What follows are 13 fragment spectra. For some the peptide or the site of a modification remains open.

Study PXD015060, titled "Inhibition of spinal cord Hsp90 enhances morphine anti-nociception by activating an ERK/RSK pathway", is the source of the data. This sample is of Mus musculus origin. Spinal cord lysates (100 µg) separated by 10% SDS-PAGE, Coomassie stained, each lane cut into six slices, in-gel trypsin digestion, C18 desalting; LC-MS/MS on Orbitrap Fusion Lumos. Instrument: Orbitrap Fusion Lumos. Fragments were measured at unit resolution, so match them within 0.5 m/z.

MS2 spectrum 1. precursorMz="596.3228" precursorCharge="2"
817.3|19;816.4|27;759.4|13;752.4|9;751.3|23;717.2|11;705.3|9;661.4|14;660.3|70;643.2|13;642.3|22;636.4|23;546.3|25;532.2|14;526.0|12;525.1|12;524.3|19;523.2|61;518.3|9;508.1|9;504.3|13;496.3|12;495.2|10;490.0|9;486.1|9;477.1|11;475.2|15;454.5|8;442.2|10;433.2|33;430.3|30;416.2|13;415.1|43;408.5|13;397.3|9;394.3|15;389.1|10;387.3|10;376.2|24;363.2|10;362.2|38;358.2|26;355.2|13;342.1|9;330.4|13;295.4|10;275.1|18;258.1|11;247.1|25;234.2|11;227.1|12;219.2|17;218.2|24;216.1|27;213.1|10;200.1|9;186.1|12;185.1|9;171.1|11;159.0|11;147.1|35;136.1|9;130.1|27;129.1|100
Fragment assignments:
* 147.1 = y1 +K
* 362.2 = y3 +SK
* 475.2 = y4 +I
* 546.3 = y5 +A
* 660.3 = y6 +N
* 759.4 = y7 +V
* 816.4 = y8 +G
* 376.2 = b3 +[Ammonia-loss]-QYT
* 433.2 = b4 +G
* 532.2 = b5 +V
* 717.2 = b7 +NA
* 523.2 = b10^2 +ISK
* 129.1 = y1-H2O
* 642.3 = y6-H2O
* 358.2 = b3-H2O
* 415.1 = b4-H2O
* 247.1 = a2
* 258.1 = y2-NH3 or b2-NH3
* 275.1 = y2 or b2
* 136.1 = immonium Y
* 363.2 = y3 13C
* 416.2 = b4-H2O 13C
* 661.4 = y6 13C
Rank 1: [Ammonia-loss]-QYTGVNAISKK
How sure: 0.98
Protein: Actin-related protein 3 (Actr3, Q99JY9)

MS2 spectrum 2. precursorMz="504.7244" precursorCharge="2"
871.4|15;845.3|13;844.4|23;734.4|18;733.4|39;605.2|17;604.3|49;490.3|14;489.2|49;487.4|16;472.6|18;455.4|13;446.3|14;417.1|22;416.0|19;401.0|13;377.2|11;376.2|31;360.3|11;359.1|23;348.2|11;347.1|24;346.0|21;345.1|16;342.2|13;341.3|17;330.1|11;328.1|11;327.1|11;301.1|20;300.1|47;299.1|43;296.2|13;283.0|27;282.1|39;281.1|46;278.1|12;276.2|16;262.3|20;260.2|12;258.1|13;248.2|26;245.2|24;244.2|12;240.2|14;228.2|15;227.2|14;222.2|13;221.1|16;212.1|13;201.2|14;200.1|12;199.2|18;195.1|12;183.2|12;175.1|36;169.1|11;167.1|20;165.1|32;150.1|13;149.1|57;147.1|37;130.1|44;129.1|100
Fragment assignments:
* 175.1 = y1 +R
* 262.3 = y2 +S
* 376.2 = y3 +N
* 489.2 = y4 +L
* 604.3 = y5 +D
* 733.4 = y6 +E
* 276.2 = b2 +M[Oxidation]Q
* 244.2 = y2-H2O
* 359.1 = y3-NH3
* 844.4 = y7-NH3
* 258.1 = b2-H2O
* 248.2 = a2
* 245.2 = y2-NH3 or y4^2
* 490.3 = y4 13C
* 605.2 = y5 13C
* 734.4 = y6 13C
* 845.3 = y7-NH3 13C
Rank 1: M[Oxidation]QEDLNSR
How sure: 0.99
Protein: Microtubule-actin cross-linking factor 1, isoforms 1/2/3/4 (Macf1, Q9QXZ0)

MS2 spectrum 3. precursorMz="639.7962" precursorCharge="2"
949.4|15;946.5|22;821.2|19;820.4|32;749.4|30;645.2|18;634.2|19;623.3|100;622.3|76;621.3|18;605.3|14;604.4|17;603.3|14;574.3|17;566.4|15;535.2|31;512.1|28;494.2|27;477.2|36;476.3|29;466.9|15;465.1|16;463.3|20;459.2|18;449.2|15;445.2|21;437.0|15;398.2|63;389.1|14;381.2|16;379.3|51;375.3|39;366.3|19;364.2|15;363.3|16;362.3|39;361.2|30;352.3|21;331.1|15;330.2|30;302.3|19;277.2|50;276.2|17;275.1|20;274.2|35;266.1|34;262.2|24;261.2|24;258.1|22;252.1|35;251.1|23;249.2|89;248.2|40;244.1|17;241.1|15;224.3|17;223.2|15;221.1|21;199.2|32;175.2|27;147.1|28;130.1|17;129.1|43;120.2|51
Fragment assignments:
* 147.1 = y1 +K
* 261.2 = y2 +N
* 398.2 = y3 +H
* 535.2 = y4 +H
* 634.2 = y5 +V
* 749.4 = y6 +D
* 375.3 = y6^2
* 820.4 = y7 +A
* 949.4 = y8 +E
* 330.2 = b3 +[Ammonia-loss]-QAF
* 459.2 = b4 +E
* 645.2 = b6 +AD
* 129.1 = y1-H2O
* 244.1 = y2-NH3
* 120.2 = immonium F
* 821.2 = y7 13C
Rank 1: [Ammonia-loss]-QAFEADVHHNK
How sure: 0.99
Protein: MAGUK p55 subfamily member 3 (Mpp3, O88910)

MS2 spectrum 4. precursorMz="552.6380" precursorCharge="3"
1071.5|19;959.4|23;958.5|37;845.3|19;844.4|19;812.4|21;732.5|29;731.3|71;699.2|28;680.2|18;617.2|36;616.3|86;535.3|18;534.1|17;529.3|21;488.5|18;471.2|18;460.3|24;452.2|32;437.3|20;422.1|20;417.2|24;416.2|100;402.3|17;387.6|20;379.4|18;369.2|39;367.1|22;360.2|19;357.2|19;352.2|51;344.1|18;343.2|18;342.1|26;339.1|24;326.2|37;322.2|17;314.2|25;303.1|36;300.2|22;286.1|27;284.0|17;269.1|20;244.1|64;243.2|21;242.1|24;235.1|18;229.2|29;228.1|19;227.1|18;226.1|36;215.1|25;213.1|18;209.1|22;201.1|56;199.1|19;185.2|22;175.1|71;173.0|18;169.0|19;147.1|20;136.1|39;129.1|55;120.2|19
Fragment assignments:
* 175.1 = y1 +R
* 303.1 = y2 +Q
* 416.2 = y3 +I
* 529.3 = y4 +I
* 616.3 = y5 +S
* 731.3 = y6 +D
* 844.4 = y7 +I
* 958.5 = y8 +N
* 1071.5 = y9 +L
* 342.1 = b3 +[Acetyl]-ADI
* 812.4 = b7
* 286.1 = y2-NH3
* 201.1 = a2
* 314.2 = a3
* 229.2 = b2 or b4^2
* 417.2 = y3 13C
* 617.2 = y5 13C
* 732.5 = y6 13C
* 959.4 = y8 13C
Rank 1: [Acetyl]-ADIDKLNIDSIIQR
How sure: 0.95
Protein: Serine/threonine-protein phosphatase PP1-gamma catalytic subunit (Ppp1cc, P63087)

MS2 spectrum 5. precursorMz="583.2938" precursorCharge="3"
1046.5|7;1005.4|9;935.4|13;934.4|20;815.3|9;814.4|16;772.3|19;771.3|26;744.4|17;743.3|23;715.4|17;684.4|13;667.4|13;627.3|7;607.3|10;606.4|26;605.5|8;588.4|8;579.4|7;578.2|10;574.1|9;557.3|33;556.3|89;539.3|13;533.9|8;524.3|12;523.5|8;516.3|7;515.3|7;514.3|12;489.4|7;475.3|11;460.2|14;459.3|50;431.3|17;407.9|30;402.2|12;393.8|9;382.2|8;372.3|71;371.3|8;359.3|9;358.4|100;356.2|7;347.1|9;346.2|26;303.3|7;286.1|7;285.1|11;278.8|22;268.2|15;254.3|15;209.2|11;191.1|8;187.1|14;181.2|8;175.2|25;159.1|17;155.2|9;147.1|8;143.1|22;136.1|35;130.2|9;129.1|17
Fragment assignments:
* 175.2 = y1 +R
* 303.3 = y2 +Q
* 402.2 = y3 +V
* 556.3 = y5 +PG
* 278.8 = y5^2
* 684.4 = y6 +Q
* 771.3 = y7 +S
* 934.4 = y8 +Y
* 1005.4 = y9 +A
* 209.2 = b2 +[Ammonia-loss]-QP
* 346.2 = b3 +H
* 606.4 = b5 +LF
* 743.3 = b6 +H
* 372.3 = b6^2
* 814.4 = b7 +A
* 407.9 = b7^2
* 489.4 = b8^2 +Y
* 539.3 = y5-NH3
* 191.1 = b2-H2O
* 1046.5 = b9-H2O
* 459.3 = y4 or b4
* 136.1 = immonium Y
* 557.3 = y5 13C
* 607.3 = b5 13C
* 815.3 = b7 13C
* 935.4 = y8 13C
Rank 1: [Ammonia-loss]-QPHLFHAYSQPGVQR
How sure: 0.99
Protein: BAG family molecular chaperone regulator 3 (Bag3, Q9JLV1)

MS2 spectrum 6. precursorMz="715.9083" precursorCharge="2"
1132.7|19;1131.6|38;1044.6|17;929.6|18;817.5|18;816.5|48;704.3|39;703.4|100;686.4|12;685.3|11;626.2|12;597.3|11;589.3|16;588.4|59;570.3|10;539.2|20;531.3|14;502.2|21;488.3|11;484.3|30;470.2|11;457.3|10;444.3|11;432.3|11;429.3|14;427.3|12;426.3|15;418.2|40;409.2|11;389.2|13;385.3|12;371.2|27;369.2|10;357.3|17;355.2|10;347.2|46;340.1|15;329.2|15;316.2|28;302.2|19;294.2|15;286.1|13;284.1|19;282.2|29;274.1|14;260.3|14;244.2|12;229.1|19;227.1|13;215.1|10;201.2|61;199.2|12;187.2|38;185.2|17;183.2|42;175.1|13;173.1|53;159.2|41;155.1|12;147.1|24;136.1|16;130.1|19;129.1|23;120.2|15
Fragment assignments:
* 302.2 = y2 +IK[Acetyl]
* 389.2 = y3 +S
* 488.3 = y4 +V
* 703.4 = y7 +ASG
* 816.5 = y8 +I
* 929.6 = y9 +L
* 1131.6 = y11 +TT
* 201.2 = b2 +EA
* 502.2 = b5 +VTT
* 284.1 = y2-H2O
* 371.2 = y3-H2O
* 685.3 = y7-H2O
* 686.4 = y7-NH3
* 183.2 = b2-H2O
* 282.2 = b3-H2O
* 484.3 = b5-H2O
* 597.3 = b6-H2O
* 173.1 = a2
* 704.3 = y7 13C
* 817.5 = y8 13C
* 1132.7 = y11 13C
Rank 1: EAVTTLIASGVSIK[Acetyl]
How sure: 0.99
Protein: Calcium-transporting ATPase type 2C member 1 (Atp2c1, Q80XR2)

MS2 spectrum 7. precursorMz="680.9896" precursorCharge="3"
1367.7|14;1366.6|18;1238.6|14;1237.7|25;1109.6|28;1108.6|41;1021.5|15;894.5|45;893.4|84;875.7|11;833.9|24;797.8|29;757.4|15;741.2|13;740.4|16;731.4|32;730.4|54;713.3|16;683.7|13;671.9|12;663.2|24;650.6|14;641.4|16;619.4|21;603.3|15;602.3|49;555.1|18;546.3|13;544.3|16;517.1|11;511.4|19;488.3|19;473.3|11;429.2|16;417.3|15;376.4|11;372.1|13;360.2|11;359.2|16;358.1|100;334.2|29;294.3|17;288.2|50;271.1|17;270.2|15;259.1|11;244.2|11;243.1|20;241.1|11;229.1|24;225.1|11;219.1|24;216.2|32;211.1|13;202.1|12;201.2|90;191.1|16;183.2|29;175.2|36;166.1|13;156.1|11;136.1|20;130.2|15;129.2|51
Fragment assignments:
* 175.2 = y1 +R
* 288.2 = y2 +L
* 417.3 = y3 +E
* 488.3 = y4 +A
* 602.3 = y5 +N
* 730.4 = y6 +Q
* 893.4 = y7 +Y
* 1021.5 = y8 +K
* 511.4 = y8^2
* 1108.6 = y9 +S
* 555.1 = y9^2
* 1237.7 = y10 +E
* 619.4 = y10^2
* 1366.6 = y11 +E
* 683.7 = y11^2
* 740.4 = y12^2 +L
* 797.8 = y13^2 +D
* 833.9 = y14^2 +A
* 229.1 = b2 +EV
* 270.2 = y2-H2O
* 271.1 = y2-NH3
* 713.3 = y6-NH3
* 211.1 = b2-H2O
* 358.1 = b3-H2O
* 429.2 = b4-H2O
* 544.3 = b5-H2O
* 201.2 = a2
* 136.1 = immonium Y
* 359.2 = b3-H2O 13C
* 603.3 = y5 13C
* 731.4 = y6 13C
* 894.5 = y7 13C
* 1109.6 = y9 13C
* 1238.6 = y10 13C
* 1367.7 = y11 13C
Rank 1: EVM[Oxidation]ADLEESKYQNAELR
How sure: 0.99
Protein: AMP deaminase 2 (Ampd2, Q9DBT5)

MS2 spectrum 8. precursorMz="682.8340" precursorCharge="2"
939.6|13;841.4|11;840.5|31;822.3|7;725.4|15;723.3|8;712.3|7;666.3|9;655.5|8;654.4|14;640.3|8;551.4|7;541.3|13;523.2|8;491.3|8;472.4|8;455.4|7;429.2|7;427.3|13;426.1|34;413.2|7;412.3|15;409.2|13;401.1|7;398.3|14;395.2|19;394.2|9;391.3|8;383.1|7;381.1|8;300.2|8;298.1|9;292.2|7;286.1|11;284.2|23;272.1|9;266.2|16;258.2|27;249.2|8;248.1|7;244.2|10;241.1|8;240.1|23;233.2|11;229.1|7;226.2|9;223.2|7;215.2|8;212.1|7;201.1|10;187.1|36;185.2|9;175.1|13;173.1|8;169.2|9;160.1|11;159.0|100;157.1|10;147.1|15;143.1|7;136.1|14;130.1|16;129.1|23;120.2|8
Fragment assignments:
* 147.1 = y1 +K
* 284.2 = y2 +H
* 412.3 = y3 +Q
* 541.3 = y4 +E
* 654.4 = y5 +I
* 725.4 = y6 +A
* 840.5 = y7 +D
* 939.6 = y8 +V
* 240.1 = b2 +[Ammonia-loss]-QQ
* 426.1 = b3 +W
* 640.3 = b5 +VD
* 129.1 = y1-H2O
* 266.2 = y2-H2O
* 394.2 = y3-H2O
* 223.2 = b2-NH3
* 409.2 = b3-NH3
* 212.1 = a2
* 398.3 = a3
* 159.0 = immonium W
* 427.3 = b3 13C
* 655.5 = y5 13C
* 841.4 = y7 13C
Rank 1: [Ammonia-loss]-QQWVDAIEQHK
How sure: 0.99
Protein: Ceramide transfer protein (Cert1, Q9EQG9)

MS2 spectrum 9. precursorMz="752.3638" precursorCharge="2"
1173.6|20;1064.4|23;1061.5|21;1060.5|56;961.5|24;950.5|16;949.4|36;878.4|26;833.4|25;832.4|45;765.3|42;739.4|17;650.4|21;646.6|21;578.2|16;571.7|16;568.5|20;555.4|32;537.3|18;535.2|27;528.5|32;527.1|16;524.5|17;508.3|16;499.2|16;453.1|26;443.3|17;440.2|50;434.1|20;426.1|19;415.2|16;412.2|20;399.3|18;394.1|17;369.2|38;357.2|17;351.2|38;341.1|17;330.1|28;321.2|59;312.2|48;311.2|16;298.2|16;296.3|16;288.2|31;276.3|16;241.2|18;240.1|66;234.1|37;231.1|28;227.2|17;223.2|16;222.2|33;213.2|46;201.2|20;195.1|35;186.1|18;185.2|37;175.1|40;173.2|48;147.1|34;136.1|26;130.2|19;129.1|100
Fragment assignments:
* 147.1 = y1 +K
* 234.1 = y2 +S
* 321.2 = y3 +S
* 434.1 = y4 +L
* 535.2 = y5 +T
* 650.4 = y6 +D
* 765.3 = y7 +D
* 878.4 = y8 +I
* 949.4 = y9 +A
* 568.5 = y11^2 +AD
* 240.1 = b2 +[Ammonia-loss]-QK
* 369.2 = b3 +E
* 440.2 = b4 +A
* 555.4 = b5 +D
* 739.4 = b7 +AI
* 129.1 = y1-H2O
* 222.2 = b2-H2O
* 351.2 = b3-H2O
* 537.3 = b5-H2O
* 341.1 = a3
* 412.2 = a4
* 950.5 = y9 13C
Rank 1: [Ammonia-loss]-QKEADAIDDTLSSK
How sure: 0.99
Protein: Disheveled-associated activator of morphogenesis 1 (Daam1, Q8BPM0)

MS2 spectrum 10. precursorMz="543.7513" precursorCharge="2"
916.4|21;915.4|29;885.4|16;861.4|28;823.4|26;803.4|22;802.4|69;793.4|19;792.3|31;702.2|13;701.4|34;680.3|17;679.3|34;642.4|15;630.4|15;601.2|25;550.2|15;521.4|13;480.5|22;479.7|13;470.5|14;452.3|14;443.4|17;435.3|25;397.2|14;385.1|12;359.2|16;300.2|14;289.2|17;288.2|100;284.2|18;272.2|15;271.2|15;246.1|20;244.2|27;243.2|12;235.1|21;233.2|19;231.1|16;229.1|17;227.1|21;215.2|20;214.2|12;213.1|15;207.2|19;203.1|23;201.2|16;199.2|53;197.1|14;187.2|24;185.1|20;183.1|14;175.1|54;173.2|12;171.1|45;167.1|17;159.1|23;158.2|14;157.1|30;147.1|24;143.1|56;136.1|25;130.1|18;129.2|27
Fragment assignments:
* 175.1 = y1 +R
* 288.2 = y2 +I
* 435.3 = y3 +F
* 550.2 = y4 +D
* 679.3 = y5 +E
* 792.3 = y6 +L
* 470.5 = y7^2 +M[Oxidation]
* 157.1 = y1-H2O
* 271.2 = y2-NH3
* 680.3 = y5 13C
* 793.4 = y6 13C
Rank 1: M[Oxidation]M[Oxidation]LEDFIR
How sure: 0.99
Protein: IQ motif and SEC7 domain-containing protein 3 (Iqsec3, Q3TES0)

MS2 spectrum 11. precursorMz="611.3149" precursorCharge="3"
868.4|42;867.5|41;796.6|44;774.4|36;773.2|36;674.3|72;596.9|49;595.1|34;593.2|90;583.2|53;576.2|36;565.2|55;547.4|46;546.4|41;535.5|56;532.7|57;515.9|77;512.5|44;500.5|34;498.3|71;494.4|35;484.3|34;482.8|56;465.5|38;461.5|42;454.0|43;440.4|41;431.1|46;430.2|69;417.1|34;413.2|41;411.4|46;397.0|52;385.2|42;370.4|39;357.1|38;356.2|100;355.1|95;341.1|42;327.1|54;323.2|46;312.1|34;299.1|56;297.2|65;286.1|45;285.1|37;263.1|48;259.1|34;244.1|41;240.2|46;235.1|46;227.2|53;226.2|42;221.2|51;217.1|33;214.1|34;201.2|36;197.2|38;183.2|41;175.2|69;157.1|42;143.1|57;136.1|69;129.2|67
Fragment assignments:
* 175.2 = y1 +R
* 385.2 = y3 +PL
* 498.3 = y9^2
* 576.2 = y11^2 +GV
* 285.1 = b2 +NK[Acetyl]
* 512.5 = b10^2
* 773.2 = b15^2
Rank 1: NK[Acetyl]PLVSGVADAVSS[Phospho]PLR
How sure: 0.35
Lower-ranked matches: [Acetyl]-NKPLVSGVADAVSS[Phospho]PLR, 0.20
Positional isomers that this scan does not fully resolve.

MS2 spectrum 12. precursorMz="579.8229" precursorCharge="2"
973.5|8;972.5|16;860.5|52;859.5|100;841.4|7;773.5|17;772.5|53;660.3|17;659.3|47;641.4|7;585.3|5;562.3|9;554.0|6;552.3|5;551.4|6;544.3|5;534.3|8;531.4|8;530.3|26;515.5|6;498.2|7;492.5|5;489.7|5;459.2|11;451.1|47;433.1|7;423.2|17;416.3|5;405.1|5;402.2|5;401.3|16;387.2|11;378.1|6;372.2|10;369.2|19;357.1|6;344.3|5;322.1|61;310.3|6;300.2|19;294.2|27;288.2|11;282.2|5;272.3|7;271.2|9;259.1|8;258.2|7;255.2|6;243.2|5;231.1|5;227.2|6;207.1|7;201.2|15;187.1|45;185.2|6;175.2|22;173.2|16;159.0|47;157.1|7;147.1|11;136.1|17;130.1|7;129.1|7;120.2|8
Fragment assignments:
* 175.2 = y1 +R
* 288.2 = y2 +I
* 401.3 = y3 +L
* 530.3 = y4 +E
* 659.3 = y5 +E
* 772.5 = y6 +I
* 451.1 = y7^2 +E
* 515.5 = y8^2 +K
* 130.1 = b1 +[Acetyl]-S
* 258.2 = b2 +K
* 387.2 = b3 +E
* 157.1 = y1-H2O
* 271.2 = y2-NH3
* 641.4 = y5-H2O
* 369.2 = b3-H2O
* 402.2 = y3 13C
* 531.4 = y4 13C
* 660.3 = y5 13C
* 773.5 = y6 13C
Rank 1: [Acetyl]-SKEIEELIR
How sure: 0.50
Lower-ranked matches: SK[Acetyl]EIEELIR, 0.50
Positional isomers that this scan does not fully resolve.

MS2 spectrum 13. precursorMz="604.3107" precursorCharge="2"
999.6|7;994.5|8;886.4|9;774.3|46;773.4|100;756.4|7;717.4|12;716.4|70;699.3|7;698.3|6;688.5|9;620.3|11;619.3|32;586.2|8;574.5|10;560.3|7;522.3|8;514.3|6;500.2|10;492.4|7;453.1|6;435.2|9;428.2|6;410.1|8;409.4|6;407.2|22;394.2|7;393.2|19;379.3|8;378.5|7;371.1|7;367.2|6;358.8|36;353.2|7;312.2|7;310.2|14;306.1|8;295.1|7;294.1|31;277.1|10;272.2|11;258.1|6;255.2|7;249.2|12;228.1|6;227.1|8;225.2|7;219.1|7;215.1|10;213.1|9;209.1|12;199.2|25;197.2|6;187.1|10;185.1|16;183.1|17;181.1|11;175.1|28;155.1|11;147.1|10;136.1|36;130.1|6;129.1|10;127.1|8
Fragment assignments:
* 175.1 = y1 +R
* 306.1 = y2 +M
* 393.2 = y3 +S
* 522.3 = y4 +E
* 619.3 = y5 +P
* 310.2 = y5^2
* 716.4 = y6 +P
* 358.8 = y6^2
* 773.4 = y7 +G
* 886.4 = y8 +L
* 999.6 = y9 +L
* 500.2 = y9^2
* 209.1 = b2 +[Ammonia-loss]-QP
* 435.2 = b4 +LL
* 492.4 = b5 +G
* 698.3 = y6-H2O
* 699.3 = y6-NH3
* 756.4 = y7-NH3
* 181.1 = a2
* 294.1 = a3
* 407.2 = a4
* 394.2 = y3 13C
* 620.3 = y5 13C
* 717.4 = y6 13C
* 774.3 = y7 13C
Rank 1: [Ammonia-loss]-QPLLGPPESMR
How sure: 0.99
Protein: Eukaryotic translation initiation factor 3 subunit C (Eif3c, Q8R1B4)